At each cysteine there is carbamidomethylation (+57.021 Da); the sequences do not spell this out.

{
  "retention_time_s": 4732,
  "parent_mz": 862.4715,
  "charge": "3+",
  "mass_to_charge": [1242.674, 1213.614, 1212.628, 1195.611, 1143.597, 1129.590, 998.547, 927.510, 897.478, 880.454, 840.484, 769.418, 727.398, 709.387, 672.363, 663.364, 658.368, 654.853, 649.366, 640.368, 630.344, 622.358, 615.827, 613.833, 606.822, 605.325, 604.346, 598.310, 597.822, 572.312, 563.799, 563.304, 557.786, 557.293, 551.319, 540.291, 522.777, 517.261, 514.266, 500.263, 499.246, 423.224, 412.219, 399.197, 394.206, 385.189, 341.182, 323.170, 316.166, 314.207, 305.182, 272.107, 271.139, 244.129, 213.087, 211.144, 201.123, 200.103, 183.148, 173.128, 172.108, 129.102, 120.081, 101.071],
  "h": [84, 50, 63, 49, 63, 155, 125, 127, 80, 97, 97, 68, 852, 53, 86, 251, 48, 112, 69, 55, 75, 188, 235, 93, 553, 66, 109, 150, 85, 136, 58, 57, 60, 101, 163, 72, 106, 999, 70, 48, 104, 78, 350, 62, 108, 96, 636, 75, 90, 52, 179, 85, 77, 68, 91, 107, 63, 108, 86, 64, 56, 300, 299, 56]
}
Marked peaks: {"101.071": "a1", "120.081": "F immonium", "172.108": "a2", "173.128": "int SI-CO", "183.148": "int IP-CO", "200.103": "b2", "201.123": "int SI", "211.144": "int IP", "213.087": "int PD", "244.129": "int DK", "271.139": "b3", "305.182": "y3", "314.207": "int SIL", "316.166": "int LMA", "341.182": "int PDK", "399.197": "b4", "412.219": "int PDKA", "423.224": "int PLPD", "499.246": "y5-H2O", "514.266": "b9-NH3^2", "517.261": "y5", "522.777": "b9^2", "551.319": "int PLPDK", "563.304": "b10-H2O^2", "563.799": "b10-NH3^2", "572.312": "b10^2", "606.822": "b11-H2O^2", "615.827": "b11^2", "622.358": "int PLPDKA", "630.344": "y6", "663.364": "b12-H2O^2", "672.363": "b12^2", "709.387": "y7-H2O", "727.398": "y7", "769.418": "b7", "840.484": "y8", "880.454": "b8-NH3", "897.478": "b8", "927.510": "y9", "998.547": "y10", "1129.590": "y11", "1212.628": "b11-H2O", "1213.614": "b11-NH3", "1242.674": "y12"}
Best hit: QAAQKLEQFVSILMASIPLPDKAS
Chance of being right: 99%
Modified residues: none; Molecular formula: C116H193N29O35S; Calculated mass: 2584.3935 Da; Mass error: -0.3 ppm; Bond coverage: 17 of 23; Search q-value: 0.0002; Protein: Purine nucleoside phosphorylase (PNP, P00491); Residues: 266-289; Precursor neutral mass: 2584.393 Da; Residues the ladder does not order: Q1-A2, K5-E7, P20-D21, K22-S24

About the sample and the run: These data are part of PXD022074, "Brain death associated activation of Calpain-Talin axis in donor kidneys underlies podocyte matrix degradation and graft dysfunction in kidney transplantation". Source species: Homo sapiens. Recorded for this sample: run type: fraction series; material: kidney cortex biopsy, pooled; fraction: gel slice 17. Proteolysis was carried out with trypsin. MS used: Q Exactive HF.